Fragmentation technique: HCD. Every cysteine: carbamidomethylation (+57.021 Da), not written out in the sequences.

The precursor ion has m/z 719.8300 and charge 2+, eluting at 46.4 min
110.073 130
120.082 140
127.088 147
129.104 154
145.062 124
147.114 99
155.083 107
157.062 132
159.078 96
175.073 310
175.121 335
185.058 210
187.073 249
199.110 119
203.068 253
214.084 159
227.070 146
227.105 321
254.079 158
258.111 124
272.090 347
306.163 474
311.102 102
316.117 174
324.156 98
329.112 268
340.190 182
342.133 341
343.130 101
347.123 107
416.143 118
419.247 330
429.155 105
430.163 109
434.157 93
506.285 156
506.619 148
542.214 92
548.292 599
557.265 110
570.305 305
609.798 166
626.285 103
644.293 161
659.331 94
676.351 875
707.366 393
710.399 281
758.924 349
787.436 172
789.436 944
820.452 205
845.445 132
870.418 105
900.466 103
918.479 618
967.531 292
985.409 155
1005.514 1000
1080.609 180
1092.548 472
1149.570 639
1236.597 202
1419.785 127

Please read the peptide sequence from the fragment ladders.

The precursor appears at m/z 719.8300 with charge 2+; its neutral mass is 1437.645 Da.

y ladder as read from the C-terminus, with water plus a proton (19.018) as the base:
y1 175.121: +156.103 = R
y2 306.163: +131.042 = M
y3 419.247: +113.084 = L/I
y4 548.292: +129.045 = E
y5 676.351: +128.059 = Q
y6 789.436: +113.085 = L/I
y7 918.479: +129.043 = E
y8 1005.514: +87.035 = S
y9 1092.548: +87.034 = S
y10 1149.570: +57.022 = G
y11 1236.597: +87.027 = S
Remainder from the last y ion to MH+: 202.06 = a gap that could be D + S

For the b series, read from the N-terminus and start from a proton (1.007):
b2 203.068: +202.061 = a gap that could be A + M, or D + S
b4 347.123: +144.055 = a gap that could be G + S
b5 434.157: +87.034 = S

Putting the steps together: <gap 202.061>SGSSELQELMR. This is not a full sequence. L stands for leucine or isoleucine, which have the same mass.

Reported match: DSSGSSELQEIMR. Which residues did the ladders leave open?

202.061 = DS (calculated 202.059)
The peptide's calculated mass is 1437.641 Da.

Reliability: near certain, 99%
Peak identities:
mz,ion
175.121,y1
306.163,y2
419.247,y3
548.292,y4
676.351,y5
789.436,y6
918.479,y7
1005.514,y8
1092.548,y9
1149.570,y10
1236.597,y11
203.068,b2
347.123,b4
434.157,b5
900.466,y7-H2O
609.798,y11-H2O²⁺
185.058,b2-H2O
272.090,b3-H2O
329.112,b4-H2O
416.143,b5-H2O
175.073,a2
145.062,internal SG
258.111,internal QE